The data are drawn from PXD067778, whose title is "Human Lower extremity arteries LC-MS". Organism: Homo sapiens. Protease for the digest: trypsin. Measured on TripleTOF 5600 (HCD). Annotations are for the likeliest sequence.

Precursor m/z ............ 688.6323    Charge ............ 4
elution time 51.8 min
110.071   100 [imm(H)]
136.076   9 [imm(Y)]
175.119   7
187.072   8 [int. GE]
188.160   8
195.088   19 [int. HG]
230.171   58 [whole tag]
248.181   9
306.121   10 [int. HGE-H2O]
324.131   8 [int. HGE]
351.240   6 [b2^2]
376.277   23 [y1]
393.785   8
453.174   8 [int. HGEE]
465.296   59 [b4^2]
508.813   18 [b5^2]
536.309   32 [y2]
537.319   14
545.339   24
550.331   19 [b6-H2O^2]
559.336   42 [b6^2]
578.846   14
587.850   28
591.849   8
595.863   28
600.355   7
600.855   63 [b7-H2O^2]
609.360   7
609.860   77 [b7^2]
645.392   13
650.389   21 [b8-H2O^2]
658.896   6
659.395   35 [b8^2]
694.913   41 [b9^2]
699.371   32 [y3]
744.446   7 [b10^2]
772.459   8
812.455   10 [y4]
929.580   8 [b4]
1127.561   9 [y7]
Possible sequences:
- (tmt)-K(tmt)NLDSTTVAVHGEEIYC(cam)K(tmt) - firm, 99%
Modified residues: a TMT 6/10/11-plex tag on the N-terminus, a TMT 6/10/11-plex tag on K1, carbamidomethylation on C17 and a TMT 6/10/11-plex tag on K18
Elemental formula: C112[13C]12H202N27[15N]3O37S
Error: +4.3 ppm
Intensity explained: 79%
Taxon: Homo sapiens
Observed mass: 2750.500 Da
Residues whose order the peaks leave open: K1-N2, L3-D4, G12-E14